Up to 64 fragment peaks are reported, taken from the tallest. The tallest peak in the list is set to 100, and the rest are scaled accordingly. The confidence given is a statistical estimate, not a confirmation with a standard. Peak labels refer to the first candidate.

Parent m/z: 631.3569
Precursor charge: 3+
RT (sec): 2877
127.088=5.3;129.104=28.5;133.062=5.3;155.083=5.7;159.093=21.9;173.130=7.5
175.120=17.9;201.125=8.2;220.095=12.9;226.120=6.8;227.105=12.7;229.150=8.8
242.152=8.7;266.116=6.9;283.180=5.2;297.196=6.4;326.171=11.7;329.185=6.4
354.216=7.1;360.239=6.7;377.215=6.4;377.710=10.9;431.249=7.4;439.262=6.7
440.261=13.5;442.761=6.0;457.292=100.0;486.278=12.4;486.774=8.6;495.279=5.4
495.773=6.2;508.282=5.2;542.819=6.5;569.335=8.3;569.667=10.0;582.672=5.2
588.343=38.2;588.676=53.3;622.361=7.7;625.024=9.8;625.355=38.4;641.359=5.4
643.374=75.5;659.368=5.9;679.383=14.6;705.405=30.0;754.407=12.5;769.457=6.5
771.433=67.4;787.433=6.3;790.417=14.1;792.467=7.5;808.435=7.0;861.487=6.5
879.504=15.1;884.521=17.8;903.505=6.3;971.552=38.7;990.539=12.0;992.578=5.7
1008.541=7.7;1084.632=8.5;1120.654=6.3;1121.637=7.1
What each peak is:
175.120 → y1 +R
360.239 → y3 +GK
457.292 → y4 +P
229.150 → y4 2+
643.374 → y5 +W
771.433 → y6 +Q
884.521 → y7 +I
442.761 → y7 2+
971.552 → y8 +S
486.278 → y8 2+
1084.632 → y9 +L
542.819 → y9 2+
705.405 → y12 2+ +PEV
769.457 → y13 2+ +K
569.335 → y15 3+ +PA
588.343 → y16 3+ +G
808.435 → b8
1008.541 → b10 +LS
1121.637 → b11 +I
625.355 → b12 2+ +Q
440.261 → y4-NH3
754.407 → y6-NH3
377.710 → y6-NH3 2+
266.116 → b3-H2O
790.417 → b8-H2O
903.505 → b9-H2O
990.539 → b10-H2O
495.773 → b10-H2O 2+
127.088 → internal-GP-CO
155.083 → internal-GP
173.130 → internal-LS-CO
201.125 → internal-LS
226.120 → internal-GPA
227.105 → internal-PE
242.152 → internal-IQ
283.180 → internal-PGK
297.196 → internal-PAK
326.171 → internal-PEV
329.185 → internal-SIQ
354.216 → internal-GPAK
439.262 → internal-PEVL
622.361 → internal-PAKPEV
159.093 → imm. W
569.667 → y15 3+ M+1
588.676 → y16 3+ M+1
Ranked matches:
* Q(deam)GPAKPEVLSIQWPGKR (confidence 99%)
Molecular formula: C86H138N24O24; Calculated mass: 1891.0316 Da; Intensity explained: 82%

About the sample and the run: The origin of the sample is Homo sapiens. enzyme=trypsin. The peptide ions were fragmented by HCD.